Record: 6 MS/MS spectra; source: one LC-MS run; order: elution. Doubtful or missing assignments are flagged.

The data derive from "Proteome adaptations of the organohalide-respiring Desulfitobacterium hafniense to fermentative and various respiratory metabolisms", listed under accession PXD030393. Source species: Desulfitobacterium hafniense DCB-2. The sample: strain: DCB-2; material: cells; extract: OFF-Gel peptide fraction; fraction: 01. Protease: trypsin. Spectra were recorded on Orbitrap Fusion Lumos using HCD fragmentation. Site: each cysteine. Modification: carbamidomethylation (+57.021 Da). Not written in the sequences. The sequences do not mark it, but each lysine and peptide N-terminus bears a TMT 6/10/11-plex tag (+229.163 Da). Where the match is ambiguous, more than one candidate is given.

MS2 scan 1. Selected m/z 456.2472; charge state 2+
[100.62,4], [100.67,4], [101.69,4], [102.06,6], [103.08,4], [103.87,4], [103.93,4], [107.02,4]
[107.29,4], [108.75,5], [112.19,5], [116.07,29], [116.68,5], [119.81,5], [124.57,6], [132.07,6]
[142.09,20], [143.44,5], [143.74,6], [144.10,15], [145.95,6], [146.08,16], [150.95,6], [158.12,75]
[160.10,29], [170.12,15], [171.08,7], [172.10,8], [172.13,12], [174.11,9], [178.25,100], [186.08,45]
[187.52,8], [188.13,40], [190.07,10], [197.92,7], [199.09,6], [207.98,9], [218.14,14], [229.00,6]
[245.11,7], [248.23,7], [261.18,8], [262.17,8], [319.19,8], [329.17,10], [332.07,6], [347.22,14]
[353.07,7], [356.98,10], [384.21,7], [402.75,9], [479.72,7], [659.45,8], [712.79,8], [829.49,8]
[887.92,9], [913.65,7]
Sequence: no peptide assigned

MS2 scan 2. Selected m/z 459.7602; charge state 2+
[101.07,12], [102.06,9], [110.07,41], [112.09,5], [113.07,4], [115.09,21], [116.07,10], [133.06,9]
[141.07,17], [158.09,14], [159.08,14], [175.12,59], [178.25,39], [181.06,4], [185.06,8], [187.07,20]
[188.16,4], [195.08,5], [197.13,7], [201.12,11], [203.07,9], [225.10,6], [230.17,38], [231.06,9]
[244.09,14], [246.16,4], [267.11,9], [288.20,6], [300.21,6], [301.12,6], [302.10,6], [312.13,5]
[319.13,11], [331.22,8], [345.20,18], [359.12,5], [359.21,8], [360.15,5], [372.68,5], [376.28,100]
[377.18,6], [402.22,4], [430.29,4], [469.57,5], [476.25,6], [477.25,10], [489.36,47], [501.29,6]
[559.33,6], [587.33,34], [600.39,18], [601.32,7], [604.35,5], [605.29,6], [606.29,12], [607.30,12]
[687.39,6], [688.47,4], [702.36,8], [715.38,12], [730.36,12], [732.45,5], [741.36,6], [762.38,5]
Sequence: unidentified

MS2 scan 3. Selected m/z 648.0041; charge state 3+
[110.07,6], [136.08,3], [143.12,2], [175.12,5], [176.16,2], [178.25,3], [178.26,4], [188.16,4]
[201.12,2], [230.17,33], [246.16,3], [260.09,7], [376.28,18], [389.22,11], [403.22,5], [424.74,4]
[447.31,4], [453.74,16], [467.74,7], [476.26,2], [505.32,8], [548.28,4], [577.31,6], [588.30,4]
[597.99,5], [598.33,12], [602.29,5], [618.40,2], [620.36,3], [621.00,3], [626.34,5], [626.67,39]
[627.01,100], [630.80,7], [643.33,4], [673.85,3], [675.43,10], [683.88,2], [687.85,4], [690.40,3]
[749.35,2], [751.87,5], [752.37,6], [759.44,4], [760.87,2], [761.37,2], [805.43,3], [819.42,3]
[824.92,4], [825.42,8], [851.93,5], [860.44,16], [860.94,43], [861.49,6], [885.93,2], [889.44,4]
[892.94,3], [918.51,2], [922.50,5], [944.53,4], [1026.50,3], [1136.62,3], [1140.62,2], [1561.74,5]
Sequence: unassigned

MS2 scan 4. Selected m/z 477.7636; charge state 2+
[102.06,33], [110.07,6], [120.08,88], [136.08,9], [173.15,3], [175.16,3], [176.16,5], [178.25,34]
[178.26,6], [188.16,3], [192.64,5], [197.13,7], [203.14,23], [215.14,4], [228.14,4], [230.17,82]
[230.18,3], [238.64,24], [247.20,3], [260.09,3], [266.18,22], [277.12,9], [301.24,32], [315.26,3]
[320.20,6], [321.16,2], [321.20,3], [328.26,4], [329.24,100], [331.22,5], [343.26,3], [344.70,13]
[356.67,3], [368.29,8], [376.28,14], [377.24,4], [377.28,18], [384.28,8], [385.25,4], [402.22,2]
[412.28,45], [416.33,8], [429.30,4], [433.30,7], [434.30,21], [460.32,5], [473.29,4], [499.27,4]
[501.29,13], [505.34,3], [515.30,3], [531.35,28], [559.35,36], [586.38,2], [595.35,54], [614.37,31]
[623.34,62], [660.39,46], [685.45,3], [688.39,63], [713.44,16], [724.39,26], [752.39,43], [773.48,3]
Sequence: unidentified

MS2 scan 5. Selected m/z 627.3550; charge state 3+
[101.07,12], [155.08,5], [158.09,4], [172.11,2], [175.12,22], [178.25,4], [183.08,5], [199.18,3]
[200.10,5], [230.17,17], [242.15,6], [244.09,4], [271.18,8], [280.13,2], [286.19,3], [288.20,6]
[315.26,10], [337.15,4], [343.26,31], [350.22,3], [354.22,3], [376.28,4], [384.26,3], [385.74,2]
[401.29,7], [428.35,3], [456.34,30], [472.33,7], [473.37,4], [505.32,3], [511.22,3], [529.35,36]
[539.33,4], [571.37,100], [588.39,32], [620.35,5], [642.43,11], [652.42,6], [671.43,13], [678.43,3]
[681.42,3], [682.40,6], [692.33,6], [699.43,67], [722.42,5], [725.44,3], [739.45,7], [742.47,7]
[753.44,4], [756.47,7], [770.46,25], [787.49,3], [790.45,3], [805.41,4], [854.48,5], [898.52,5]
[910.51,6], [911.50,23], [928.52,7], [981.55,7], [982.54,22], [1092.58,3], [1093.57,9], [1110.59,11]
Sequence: IDLQAFSIEEEK [30%]; else IDLAQFSIEEEK [25%]
The order of two neighbouring residues is in doubt.
Fragment assignments (best match):
571.37 → b(3)
699.43 → b(4)
343.26 → b(1)
770.46 → b(5)
230.17 → intact tag
671.43 → a(4)
101.07 → imm Q
1110.59 → y(7)
315.26 → a(1)
1093.57 → y(7)-NH3
742.47 → a(5)
242.15 → LQ internal
682.40 → b(4)-NH3
200.10 → QA internal
376.28 → y(1)
753.44 → b(5)-NH3
505.32 → y(2)
1092.58 → y(7)-H2O
681.42 → b(4)-H2O
172.11 → QA-CO internal
Likely also present: EWM(ox)LITAGIDEK/3 at m/z 627.35, with y(3) 620.35, b(3) 692.33, y(5) 790.45, b(4) 805.41

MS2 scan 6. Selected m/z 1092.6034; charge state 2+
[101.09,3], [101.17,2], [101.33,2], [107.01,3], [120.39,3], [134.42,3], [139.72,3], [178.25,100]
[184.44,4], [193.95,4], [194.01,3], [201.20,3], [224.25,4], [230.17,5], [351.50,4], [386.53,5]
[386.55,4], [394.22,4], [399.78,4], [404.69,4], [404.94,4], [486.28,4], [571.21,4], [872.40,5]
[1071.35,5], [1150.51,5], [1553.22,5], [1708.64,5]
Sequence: unidentified